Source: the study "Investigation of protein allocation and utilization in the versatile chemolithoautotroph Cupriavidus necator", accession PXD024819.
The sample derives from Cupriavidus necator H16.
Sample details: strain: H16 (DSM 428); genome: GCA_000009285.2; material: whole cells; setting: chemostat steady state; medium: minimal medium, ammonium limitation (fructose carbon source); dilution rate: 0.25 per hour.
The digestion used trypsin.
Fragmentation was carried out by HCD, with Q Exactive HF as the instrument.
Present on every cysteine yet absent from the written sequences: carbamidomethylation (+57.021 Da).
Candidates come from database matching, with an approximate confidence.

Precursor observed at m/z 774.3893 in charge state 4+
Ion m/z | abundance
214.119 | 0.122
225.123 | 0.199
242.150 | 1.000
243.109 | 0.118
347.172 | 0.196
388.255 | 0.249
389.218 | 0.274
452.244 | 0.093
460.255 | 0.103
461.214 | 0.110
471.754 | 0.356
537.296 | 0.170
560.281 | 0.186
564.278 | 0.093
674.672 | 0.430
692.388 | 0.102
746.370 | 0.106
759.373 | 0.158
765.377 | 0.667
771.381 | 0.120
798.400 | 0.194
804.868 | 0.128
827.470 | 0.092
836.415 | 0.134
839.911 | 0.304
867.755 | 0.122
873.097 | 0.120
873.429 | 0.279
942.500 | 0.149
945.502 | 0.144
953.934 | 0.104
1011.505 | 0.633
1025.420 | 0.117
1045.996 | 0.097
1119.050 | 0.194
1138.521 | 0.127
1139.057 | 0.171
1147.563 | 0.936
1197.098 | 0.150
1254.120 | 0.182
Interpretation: LQFAQNVGGGTPFVHQDVAADDRPADIAGK
Certainty: probable
Other candidates: none
Calculated monoisotopic mass: 3093.5268 Da; Error: +0.4 ppm; Intensity explained: 80%; Bonds covered: 13 of 29; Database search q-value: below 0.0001; Neutral mass: 3093.528 Da
Peak annotations:
  388.26 y4
  827.47 y8
  942.50 y9
  471.75 y9++
  771.38 y15++
  839.91 y16++
  560.28 y16+++
  1011.51 y19++
  674.67 y19+++
  1119.05 y22++
  746.37 y22+++
  1147.56 y23++
  765.38 y23+++
  1197.10 y24++
  798.40 y24+++
  1254.12 y25++
  836.42 y25+++
  242.15 b2
  389.22 b3
  460.26 b4
  1139.06 y23-NH3++
  225.12 b2-NH3
  214.12 NV internal
  243.11 QN internal
  347.17 QFA internal
  461.21 FAQN internal